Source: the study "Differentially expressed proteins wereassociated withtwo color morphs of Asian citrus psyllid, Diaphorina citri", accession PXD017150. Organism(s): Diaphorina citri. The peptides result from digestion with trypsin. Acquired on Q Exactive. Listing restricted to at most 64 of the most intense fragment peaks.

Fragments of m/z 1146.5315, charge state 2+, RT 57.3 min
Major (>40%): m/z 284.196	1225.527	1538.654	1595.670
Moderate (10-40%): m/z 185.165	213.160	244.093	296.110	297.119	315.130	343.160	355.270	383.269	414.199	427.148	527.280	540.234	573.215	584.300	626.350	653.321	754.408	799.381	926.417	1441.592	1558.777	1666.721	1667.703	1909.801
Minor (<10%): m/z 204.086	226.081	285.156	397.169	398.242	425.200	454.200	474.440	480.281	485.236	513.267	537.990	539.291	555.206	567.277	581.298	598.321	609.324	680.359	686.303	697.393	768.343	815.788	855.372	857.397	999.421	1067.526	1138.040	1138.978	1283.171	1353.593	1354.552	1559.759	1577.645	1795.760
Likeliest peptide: VIAVNEAGPSEPSDASDIIMC[+45.9877]K
Match confidence: firm, 99%
Chemical formula: C95H158N24O35S3 | Calculated mass: 2291.0484 Da | Precursor mass error: +0.0 ppm | Bonds covered: 17 of 21 | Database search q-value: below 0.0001 | Protein: Twitchin-like (LOC113468864, A0A3Q0J0B2) | Species: Diaphorina citri | Neutral mass: 2291.048 Da
What each peak is: a2 = 185.165; b2 = 213.160; int NE-H2O = 226.081; int NE = 244.093; b3 = 284.196; int AVN = 285.156; y2 = 296.110; int NEA-H2O = 297.119; int NEA = 315.130; int VNE = 343.160; a4 = 355.270; b4 = 383.269; int IAVN = 398.242; int AVNE = 414.199; y3 = 427.148; b5-NH3 = 480.281; y4 = 540.234; int PSDASD = 573.215; b6-NH3 = 609.324; b6 = 626.350; y5 = 653.321; b7-NH3 = 680.359; b7 = 697.393; b8 = 754.408; y6 = 768.343; y7 = 855.372; y8 = 926.417; b11 = 1067.526; prec-NH3++ = 1138.040; y11 = 1225.527; y12 = 1354.552; y13 = 1441.592; y14 = 1538.654; y15-H2O = 1577.645; y15 = 1595.670; y16 = 1666.721; y17 = 1795.760; y18 = 1909.801